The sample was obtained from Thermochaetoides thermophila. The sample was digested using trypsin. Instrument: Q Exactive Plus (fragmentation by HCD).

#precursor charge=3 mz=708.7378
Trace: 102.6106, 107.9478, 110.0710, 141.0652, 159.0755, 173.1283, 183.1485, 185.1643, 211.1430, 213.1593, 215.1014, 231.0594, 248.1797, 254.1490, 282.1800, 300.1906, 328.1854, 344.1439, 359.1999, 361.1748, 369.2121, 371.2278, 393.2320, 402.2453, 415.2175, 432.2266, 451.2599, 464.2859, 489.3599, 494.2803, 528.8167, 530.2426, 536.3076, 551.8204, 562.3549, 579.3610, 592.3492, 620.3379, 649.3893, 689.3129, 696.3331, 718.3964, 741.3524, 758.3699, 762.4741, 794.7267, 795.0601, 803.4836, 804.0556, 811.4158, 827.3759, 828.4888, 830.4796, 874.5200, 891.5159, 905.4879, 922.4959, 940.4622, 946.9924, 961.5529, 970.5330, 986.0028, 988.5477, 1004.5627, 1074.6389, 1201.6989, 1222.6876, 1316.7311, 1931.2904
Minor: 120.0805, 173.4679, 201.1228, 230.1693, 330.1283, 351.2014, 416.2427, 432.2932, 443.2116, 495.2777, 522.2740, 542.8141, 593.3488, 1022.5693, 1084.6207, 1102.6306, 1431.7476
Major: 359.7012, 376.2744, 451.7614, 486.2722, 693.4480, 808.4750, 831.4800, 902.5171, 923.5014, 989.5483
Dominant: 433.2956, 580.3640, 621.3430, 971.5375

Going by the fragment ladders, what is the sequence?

The precursor m/z of 708.7378 at charge 3+ translates to a neutral mass of 2123.192 Da.

y series, read from the C-terminus, beginning at water plus a proton (19.018):
y1 376.2744: +357.2566 = K(+229.16)
y2 433.2956: +57.0212 = G
y3 580.3640: +147.0684 = F
y4 693.4480: +113.0840 = L/I
y5 808.4750: +115.0270 = D
y6 923.5014: +115.0264 = D
y7 1022.5693: +99.0679 = V
y9 1222.6876: +200.1183 = a gap, perhaps L/I + S, or T + V
Gap from the last y ion to MH+: 901.51 = residues not identified by this step

From a start of one proton (1.007), the b ions read from the N-terminal end:
b1 393.2320: +392.2247 = Y with the terminal +229.16
b2 522.2740: +129.0420 = E
b3 621.3430: +99.0690 = V
b4 718.3964: +97.0534 = P
b5 831.4800: +113.0836 = L/I
b6 902.5171: +71.0371 = A
b7 989.5483: +87.0312 = S
b8 1102.6306: +113.0823 = L/I
b9 1201.6989: +99.0683 = V
b10 1316.7311: +115.0322 = D
b11 1431.7476: +115.0165 = D

The peptide assignment is (+229.16)-YEVPLASLVDDLFGK(+229.16), for which the calculated mass is 2123.192 Da. Caveat: nothing in these steps tells L from I.

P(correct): 0.99
Marked peaks:
376.2744,y1
433.2956,y2
580.3640,y3
693.4480,y4
808.4750,y5
923.5014,y6
1022.5693,y7
1222.6876,y9
393.2320,b1
522.2740,b2
621.3430,b3
718.3964,b4
831.4800,b5
902.5171,b6
989.5483,b7
1102.6306,b8
1201.6989,b9
1316.7311,b10
1431.7476,b11
562.3549,y3-H2O
905.4879,y6-H2O
1004.5627,y7-H2O
971.5375,b7-H2O
1084.6207,b8-H2O
494.2803,a2
593.3488,a3
803.4836,a5
874.5200,a6
961.5529,a7
1074.6389,a8
141.0652,int. AS-H2O
159.0755,int. AS
173.1283,int. SL-CO
183.1485,int. PL-CO
185.1643,int. LV-CO
201.1228,int. SL
211.1430,int. PL
213.1593,int. LV
215.1014,int. VD
231.0594,int. DD
282.1800,int. PLA
300.1906,int. SLV
328.1854,int. LVD
330.1283,int. VDD
344.1439,int. DDL
369.2121,int. PLAS
371.2278,int. ASLV
415.2175,int. SLVD
443.2116,int. LVDD
120.0805,imm(F)
230.1693,intact tag